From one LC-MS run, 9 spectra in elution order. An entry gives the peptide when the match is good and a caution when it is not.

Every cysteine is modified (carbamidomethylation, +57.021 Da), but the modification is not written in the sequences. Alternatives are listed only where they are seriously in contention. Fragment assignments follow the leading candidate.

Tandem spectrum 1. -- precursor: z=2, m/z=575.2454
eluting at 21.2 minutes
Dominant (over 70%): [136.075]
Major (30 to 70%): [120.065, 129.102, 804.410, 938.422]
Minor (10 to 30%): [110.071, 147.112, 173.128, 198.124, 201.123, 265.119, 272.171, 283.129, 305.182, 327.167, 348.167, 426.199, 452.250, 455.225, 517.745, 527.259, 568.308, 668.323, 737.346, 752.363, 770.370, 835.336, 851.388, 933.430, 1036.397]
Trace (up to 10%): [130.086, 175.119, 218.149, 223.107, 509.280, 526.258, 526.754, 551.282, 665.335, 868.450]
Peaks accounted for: 147.11 y1, 218.15 y2, 305.18 y3, 452.25 y4, 668.32 y6, 1036.40 y9, 201.12 b2, 129.10 y1-H2O, 130.09 y1-NH3, 737.35 y7-H3PO4, 851.39 y8-H3PO4, 426.20 y8-H3PO4++, 938.42 y9-H3PO4, 173.13 a2, 526.26 precursor-H3PO4++
Leading candidate: ISNS(+79.97)SEFSAK (confident, 98%)
Modifications: phosphorylation on S4
Elemental formula: C45H73N12O21P
Mass error: +1.0 ppm
From protein: Pleckstrin and Sec7 domain containing 3 (Psd3, Q8C0E9)
Species: Mus musculus

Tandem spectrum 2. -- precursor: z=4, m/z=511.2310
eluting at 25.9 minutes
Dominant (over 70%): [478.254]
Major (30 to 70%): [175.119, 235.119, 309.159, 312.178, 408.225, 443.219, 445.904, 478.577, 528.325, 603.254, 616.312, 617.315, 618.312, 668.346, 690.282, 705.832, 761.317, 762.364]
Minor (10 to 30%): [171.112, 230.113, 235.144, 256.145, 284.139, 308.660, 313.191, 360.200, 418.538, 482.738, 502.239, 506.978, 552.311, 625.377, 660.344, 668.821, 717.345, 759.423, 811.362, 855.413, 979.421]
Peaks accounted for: 175.12 y1, 312.18 y2, 443.22 y3, 603.25 y4, 690.28 y5, 761.32 y6, 811.36 y13++, 235.12 b2, 705.83 y12-H3PO4++, 762.36 y13-H3PO4++, 855.41 y14-H3PO4++, 506.98 precursor-NH3++++
Leading candidate: HPWISHRS(+79.97)TVASCMHR (tentative, 40%); alternatively HPWIS(+79.97)HRSTVASCMHR (doubtful, 30%); alternatively HPWISHRST(+79.97)VASCMHR (doubtful, 25%)
The fragments leave the site open.
From protein: Calcium/calmodulin-dependent protein kinase type II subunit alpha (Camk2a, P11798)
Species: Mus musculus

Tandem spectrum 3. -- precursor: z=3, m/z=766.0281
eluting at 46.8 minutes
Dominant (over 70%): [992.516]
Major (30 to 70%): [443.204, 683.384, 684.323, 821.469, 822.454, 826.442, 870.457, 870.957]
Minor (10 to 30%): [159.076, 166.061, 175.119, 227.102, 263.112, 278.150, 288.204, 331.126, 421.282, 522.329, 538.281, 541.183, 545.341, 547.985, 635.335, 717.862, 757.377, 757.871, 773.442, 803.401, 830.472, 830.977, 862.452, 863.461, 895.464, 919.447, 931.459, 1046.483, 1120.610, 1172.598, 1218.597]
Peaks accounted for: 175.12 y1, 288.20 y2, 545.34 y4, 919.45 y15++, 159.08 b2, 331.13 b4, 826.44 y7-H3PO4, 1218.60 y10-H3PO4, 870.46 y15-H3PO4++, 870.96 y15-H3PO4++ iso1
Leading candidate: SAGDQPPLLTPKS(+79.97)PS(+79.97)DKELR (fairly confident, 85%)
Modifications: phosphorylation on S13 and phosphorylation on S15
Elemental formula: C92H156N26O38P2
Mass error: +3.3 ppm
From protein: [F-actin]-monooxygenase MICAL3 (Mical3, Q8CJ19)
Species: Mus musculus

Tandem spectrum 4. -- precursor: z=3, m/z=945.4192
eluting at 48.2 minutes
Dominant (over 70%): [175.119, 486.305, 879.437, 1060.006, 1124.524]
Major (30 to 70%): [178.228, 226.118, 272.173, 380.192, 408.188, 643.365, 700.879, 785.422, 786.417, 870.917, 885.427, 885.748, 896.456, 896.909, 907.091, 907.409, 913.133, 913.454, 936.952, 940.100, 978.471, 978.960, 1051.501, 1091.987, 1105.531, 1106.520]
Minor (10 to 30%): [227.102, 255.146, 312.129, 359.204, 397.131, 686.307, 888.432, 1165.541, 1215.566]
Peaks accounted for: 175.12 y1, 272.17 y2, 486.31 y4, 888.43 y8, 643.37 y11++, 700.88 y12++, 879.44 y15++, 936.95 y16++, 1091.99 y18++, 255.15 y2-NH3, 870.92 y15-NH3++, 1060.01 y18-CH4SO++, 312.13 b3-H3PO4
Leading candidate: QNS(+79.97)LEYM(+15.99)DQNDDRLKSEADTLPR (fairly confident, 85%)
Modifications: phosphorylation on S3 and oxidation on M7
Elemental formula: C112H181N34O48PS
Mass error: +4.6 ppm
From protein: Hepatic and glial cell adhesion molecule (Hepacam, Q640R3)
Species: Mus musculus

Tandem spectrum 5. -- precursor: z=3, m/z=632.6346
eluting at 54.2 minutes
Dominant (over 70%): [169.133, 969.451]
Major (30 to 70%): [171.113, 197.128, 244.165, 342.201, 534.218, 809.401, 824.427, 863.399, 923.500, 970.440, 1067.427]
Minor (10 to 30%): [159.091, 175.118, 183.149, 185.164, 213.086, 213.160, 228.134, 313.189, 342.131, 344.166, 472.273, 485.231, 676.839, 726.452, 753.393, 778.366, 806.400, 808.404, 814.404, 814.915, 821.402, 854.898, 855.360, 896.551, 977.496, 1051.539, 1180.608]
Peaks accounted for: 244.17 y2, 753.39 y6, 824.43 y7, 923.50 y8, 1180.61 y10, 676.84 y12++, 863.40 y16++, 171.11 b2, 228.13 b3, 313.19 y3-H3PO4, 726.45 y7-H3PO4, 896.55 y9-H3PO4, 977.50 y9-NH3, 814.40 y16-H3PO4++, 854.90 y16-NH3++, 159.09 imm W
Leading candidate: AVGNSDGDWAVATLKS(+79.97)PK (confident, 98%)
Modifications: phosphorylation on S16
Elemental formula: C79H127N22O30P
Mass error: -0.3 ppm
From protein: Protein shisa-9 (Shisa9, Q9CZN4)
Species: Mus musculus

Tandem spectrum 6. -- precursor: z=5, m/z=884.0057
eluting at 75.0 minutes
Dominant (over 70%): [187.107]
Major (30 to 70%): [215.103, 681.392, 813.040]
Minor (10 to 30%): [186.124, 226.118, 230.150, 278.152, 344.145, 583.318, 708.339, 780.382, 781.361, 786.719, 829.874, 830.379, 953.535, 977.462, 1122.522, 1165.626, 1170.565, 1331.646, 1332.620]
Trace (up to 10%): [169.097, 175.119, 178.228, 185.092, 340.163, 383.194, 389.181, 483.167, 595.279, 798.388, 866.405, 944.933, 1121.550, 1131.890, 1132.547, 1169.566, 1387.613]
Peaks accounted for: 278.15 y2, 595.28 y5, 977.46 y9, 1331.65 y12, 944.93 y17++, 215.10 b2, 344.15 b3, 187.11 a2, 383.19 int PVAD, 389.18 int PYQ
Leading candidate: DVEMGNS(+79.97)VIEENEMKKPYQLIAQDNEPEKPVADSETKM (tentative, 40%); alternatively DVEMGNSVIEENEMKKPY(+79.97)QLIAQDNEPEKPVADSETKM (doubtful, 20%)
The fragments leave the site open.

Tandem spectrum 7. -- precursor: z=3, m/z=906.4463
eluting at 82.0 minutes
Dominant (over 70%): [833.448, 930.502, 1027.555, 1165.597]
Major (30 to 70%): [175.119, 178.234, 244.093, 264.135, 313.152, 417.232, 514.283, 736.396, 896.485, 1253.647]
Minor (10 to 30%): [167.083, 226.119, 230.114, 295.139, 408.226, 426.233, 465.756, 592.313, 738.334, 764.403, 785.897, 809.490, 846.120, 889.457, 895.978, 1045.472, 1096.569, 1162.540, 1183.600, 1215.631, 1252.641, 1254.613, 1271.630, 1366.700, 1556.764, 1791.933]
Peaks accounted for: 175.12 y1, 736.40 y6, 833.45 y7, 417.23 y7++, 930.50 y8, 465.76 y8++, 1027.56 y9, 514.28 y9++, 244.09 b2, 408.23 y7-H2O++, 1096.57 y10-H3PO4, 1183.60 y11-H3PO4, 592.31 y11-H3PO4++, 1252.64 y26-H3PO4++, 226.12 int GPA, 230.11 int QT, 313.15 int PGAS, 426.23 int PGASI
Leading candidate: DQTGALGPAPGASILSSS(+79.97)PPPPSTLYR (leaning, 75%); alternatively DQTGALGPAPGASILSS(+79.97)SPPPPSTLYR (doubtful, 5%)
The fragments leave the site open.
From protein: Neuronal tyrosine-phosphorylated phosphoinositide-3-kinase adapter 2 (Nyap2, Q8BM65)
Species: Mus musculus

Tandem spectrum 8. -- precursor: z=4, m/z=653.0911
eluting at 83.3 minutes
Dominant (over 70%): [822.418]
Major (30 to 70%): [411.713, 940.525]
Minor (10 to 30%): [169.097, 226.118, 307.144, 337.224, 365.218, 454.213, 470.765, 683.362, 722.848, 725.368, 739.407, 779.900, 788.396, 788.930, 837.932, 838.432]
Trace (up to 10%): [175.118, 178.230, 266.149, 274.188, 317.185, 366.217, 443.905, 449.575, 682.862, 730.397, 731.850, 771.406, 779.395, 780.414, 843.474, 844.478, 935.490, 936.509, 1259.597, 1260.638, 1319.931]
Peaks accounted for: 307.14 y2, 454.21 y3, 725.37 y6, 822.42 y7, 411.71 y7++, 935.49 y8, 317.19 b3, 731.85 b14++, 788.40 b15++, 837.93 b16++, 682.86 b14-H3PO4++, 722.85 b14-H2O++, 739.41 b15-H3PO4++, 779.40 b15-H2O++, 788.93 b16-H3PO4++, 169.10 int PA, 226.12 int PQ, 779.90 b15-H2O++ iso1, 838.43 b16++ iso1
Leading candidate: STKPSLS(+79.97)PGKPQSSLVIPASLFCK (leaning, 70%); alternatively STKPS(+79.97)LSPGKPQSSLVIPASLFCK (doubtful, 15%)
The fragments leave the site open.

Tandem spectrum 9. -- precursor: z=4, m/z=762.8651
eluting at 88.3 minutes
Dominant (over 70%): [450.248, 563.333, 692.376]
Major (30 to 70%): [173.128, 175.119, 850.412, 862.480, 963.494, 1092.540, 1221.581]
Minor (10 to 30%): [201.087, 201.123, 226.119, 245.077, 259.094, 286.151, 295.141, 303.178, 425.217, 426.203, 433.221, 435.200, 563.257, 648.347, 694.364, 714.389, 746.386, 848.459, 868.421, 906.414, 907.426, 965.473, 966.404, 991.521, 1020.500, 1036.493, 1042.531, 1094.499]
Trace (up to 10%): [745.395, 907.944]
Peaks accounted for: 175.12 y1, 303.18 y2, 450.25 y3, 563.33 y4, 692.38 y5, 862.48 y7, 991.52 y8, 201.12 b2, 966.40 b9, 907.43 b17++, 286.15 y2-NH3, 433.22 y3-NH3, 745.40 y6-H2O, 746.39 y6-NH3, 868.42 b9-H3PO4, 965.47 b10-H3PO4, 173.13 a2, 201.09 int AE, 226.12 int PQ, 245.08 int DE, 259.09 int EE, 425.22 int PQAQ, 648.35 int PPRPAE
Leading candidate: SLSSS(+79.97)PQAQPPRPAELSDEEVAELFQR (tentative, 55%); alternatively SLS(+79.97)SSPQAQPPRPAELSDEEVAELFQR (doubtful, 15%); alternatively SLSS(+79.97)SPQAQPPRPAELSDEEVAELFQR (doubtful, 15%)
The fragments leave the site open.
From protein: GRIP1-associated protein 1 (Gripap1, Q8VD04)
Species: Mus musculus

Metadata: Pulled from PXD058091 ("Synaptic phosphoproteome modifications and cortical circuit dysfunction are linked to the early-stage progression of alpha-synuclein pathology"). Origin (species): Mus musculus. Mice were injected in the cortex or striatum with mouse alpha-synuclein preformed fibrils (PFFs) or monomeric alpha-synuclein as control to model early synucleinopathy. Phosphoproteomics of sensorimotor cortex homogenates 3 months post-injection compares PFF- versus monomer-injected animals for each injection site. Conditions of this sample: strain: C57; material: sensorimotor cortex homogenate; treatment: alpha-synuclein preformed fibrils; time: 3 months post-injection; extract: phosphopeptide enrichment (PolyMAC). The proteins underwent trypsin digestion. Peptides were fragmented with HCD and the spectra were recorded on Orbitrap Fusion Lumos.